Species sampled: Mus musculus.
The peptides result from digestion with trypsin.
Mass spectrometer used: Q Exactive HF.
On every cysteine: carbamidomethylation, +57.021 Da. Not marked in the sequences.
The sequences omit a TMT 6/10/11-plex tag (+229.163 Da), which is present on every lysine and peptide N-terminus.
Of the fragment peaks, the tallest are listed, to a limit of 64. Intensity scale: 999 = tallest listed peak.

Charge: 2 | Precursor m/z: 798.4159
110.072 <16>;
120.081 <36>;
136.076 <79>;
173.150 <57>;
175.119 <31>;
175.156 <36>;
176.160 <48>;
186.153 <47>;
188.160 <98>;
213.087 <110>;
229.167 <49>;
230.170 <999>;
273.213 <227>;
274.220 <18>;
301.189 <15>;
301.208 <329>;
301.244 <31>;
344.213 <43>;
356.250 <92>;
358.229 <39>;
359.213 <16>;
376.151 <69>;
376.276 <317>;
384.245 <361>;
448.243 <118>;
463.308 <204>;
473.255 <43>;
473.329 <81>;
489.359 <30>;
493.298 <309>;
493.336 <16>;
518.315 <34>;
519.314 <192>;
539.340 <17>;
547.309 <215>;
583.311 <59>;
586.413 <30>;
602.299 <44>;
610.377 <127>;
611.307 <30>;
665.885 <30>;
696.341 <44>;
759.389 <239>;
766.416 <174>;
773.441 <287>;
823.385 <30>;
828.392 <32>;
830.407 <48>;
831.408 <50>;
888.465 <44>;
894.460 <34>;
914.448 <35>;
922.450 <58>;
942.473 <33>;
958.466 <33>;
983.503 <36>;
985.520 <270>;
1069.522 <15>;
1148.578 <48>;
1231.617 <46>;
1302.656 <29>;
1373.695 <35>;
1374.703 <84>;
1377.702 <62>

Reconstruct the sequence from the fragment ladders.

Taking the precursor at m/z 798.4159 with its charge of 2+, we get a neutral mass of 1594.817 Da.

y ions: C-terminus first, starting mass water plus a proton (19.018):
y1 376.276: +357.258 = K(+229.16)
y2 463.308: +87.032 = S
y3 610.377: +147.069 = F
y4 773.441: +163.064 = Y
y5 888.465: +115.024 = D
y6 985.520: +97.055 = P
y7 1148.578: +163.058 = Y
What remains between the final y ion and the whole peptide (MH+)? 447.25 = tentatively A + M(+15.99), or M + S, after taking off the terminal +229.16, order unknown

The b ions, taken from the N-terminus, build up from a proton (1.007):
b1 301.208: +300.201 = A with the terminal +229.16
b2 448.243: +147.035 = M(+15.99)
b3 611.307: +163.064 = Y
b5 823.385: +212.078 = tentatively D + P, order unknown

We match the spectrum to AM(ox)YPDYFSK, calculated mass 1594.811 Da.

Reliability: high
Ion assignments:
immonium F: 120.081
immonium Y: 136.076
intact tag: 230.170
a1: 273.213
b1: 301.208
int(YPD): 376.151
y1: 376.276
b2-CH4SO: 384.245
b2: 448.243
y2: 463.308
b3-CH4SO: 547.309
a3: 583.311
y3: 610.377
b3: 611.307
b5-CH4SO: 759.389
p-CH4SO 2+: 766.416
y4: 773.441
b5: 823.385
y5: 888.465
b6-CH4SO: 922.450
y6: 985.520
b7-CH4SO: 1069.522
y7: 1148.578
y8-CH4SO: 1231.617